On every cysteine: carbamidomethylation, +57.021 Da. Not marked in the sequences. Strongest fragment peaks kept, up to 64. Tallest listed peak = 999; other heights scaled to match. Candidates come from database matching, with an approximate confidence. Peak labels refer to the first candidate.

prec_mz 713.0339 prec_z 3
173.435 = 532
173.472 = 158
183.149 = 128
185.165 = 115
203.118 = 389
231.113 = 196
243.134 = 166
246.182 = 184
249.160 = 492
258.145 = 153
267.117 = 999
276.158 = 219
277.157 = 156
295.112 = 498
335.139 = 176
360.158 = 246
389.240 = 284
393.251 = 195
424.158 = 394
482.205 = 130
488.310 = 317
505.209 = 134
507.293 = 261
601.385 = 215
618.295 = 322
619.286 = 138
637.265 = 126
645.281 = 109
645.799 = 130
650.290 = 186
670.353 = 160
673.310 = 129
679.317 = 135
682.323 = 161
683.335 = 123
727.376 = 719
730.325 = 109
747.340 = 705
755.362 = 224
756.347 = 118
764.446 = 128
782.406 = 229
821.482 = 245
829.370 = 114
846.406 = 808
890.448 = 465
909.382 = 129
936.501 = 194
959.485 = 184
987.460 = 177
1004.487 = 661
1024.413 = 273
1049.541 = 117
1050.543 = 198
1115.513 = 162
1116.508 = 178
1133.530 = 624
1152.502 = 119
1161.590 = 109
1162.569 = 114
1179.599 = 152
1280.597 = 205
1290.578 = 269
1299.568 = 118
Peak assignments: b7 846.406; b6 747.340; b5 618.295; y4 488.310; y3 389.240; y7 821.482; b7-CH4SO 782.406; y2 276.158; y5 601.385; b11-NH3^2+ 650.290; b8 959.485; internal-NGY 335.139; y2-H2O 258.145; b4 505.209; y6 764.446; b6-CH4SO 683.335; b7-NH3 829.370; y10-NH3 1161.590
ID: KM(+15.99)DNIEVIENNGYIVIEK
How sure: confident
Also possible: none in contention
Modifications: oxidation on M2; Elemental formula: C93H153N23O32S; Bonds covered: 11 of 17; Observed mass: 2136.080 Da; Stretches of unproven order: K1-N4, E9-N11, E17-K18

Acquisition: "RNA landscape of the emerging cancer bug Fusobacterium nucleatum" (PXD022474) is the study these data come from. Sample source (organism): Fusobacterium nucleatum subsp. nucleatum ATCC 23726. The protein sample was treated with trypsin for digestion. Mass spectrometer Orbitrap Fusion, fragmentation HCD.